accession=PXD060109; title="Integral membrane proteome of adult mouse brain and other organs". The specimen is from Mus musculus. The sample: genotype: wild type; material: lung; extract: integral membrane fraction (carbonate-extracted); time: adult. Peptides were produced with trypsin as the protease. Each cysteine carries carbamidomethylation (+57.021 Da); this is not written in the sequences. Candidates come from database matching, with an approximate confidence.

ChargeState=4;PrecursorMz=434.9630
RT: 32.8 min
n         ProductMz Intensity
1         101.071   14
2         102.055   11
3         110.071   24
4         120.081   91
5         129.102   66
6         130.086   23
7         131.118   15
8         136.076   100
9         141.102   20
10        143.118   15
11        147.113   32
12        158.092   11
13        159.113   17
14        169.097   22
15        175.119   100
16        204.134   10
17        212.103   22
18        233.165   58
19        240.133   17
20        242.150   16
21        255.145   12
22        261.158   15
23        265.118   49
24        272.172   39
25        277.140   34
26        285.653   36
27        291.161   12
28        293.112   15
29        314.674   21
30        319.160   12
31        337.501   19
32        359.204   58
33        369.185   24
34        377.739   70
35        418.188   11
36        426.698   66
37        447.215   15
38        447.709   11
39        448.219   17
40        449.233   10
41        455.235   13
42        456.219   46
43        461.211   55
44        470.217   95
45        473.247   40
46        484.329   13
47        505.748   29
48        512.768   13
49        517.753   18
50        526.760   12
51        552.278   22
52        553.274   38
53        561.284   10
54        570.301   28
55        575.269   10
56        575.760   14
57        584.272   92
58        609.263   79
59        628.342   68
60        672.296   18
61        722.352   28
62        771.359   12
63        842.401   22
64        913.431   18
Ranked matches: {"SVREHQDSLDPNSPR": "firm"}
Modifications: none
Molecular formula: C70H113N25O27
Calculated monoisotopic mass: 1735.8238 Da
Precursor mass error: -0.5 ppm
Matched intensity: 47%
Bond coverage: 9 of 14
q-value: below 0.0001
Protein match: Cytochrome P450 2F2 (Cyp2f2, P33267)
Precursor neutral mass: 1735.823 Da
Assigned peaks: 101.071 [Q immonium], 102.055 [E immonium], 110.071 [H immonium], 158.092 [y1-NH3+], 159.113 [a2+], 169.097 [b2-H2O+], 175.119 [y1+], 212.103 [internal PN], 255.145 [y2-NH3+], 272.172 [y2+], 277.140 [y5-NH3++], 285.653 [y5++], 359.204 [y3+], 369.185 [b6++], 418.188 [b7-NH3++], 426.698 [b7++], 455.235 [y4-H2O+], 456.219 [y4-NH3+], 461.211 [b8-H2O++], 470.217 [b8++], 473.247 [y4+], 517.753 [b9-H2O++], 526.760 [b9++], 553.274 [y5-NH3+], 570.301 [y5+], 575.269 [b10-H2O++], 575.760 [b10-NH3++], 584.272 [b10++]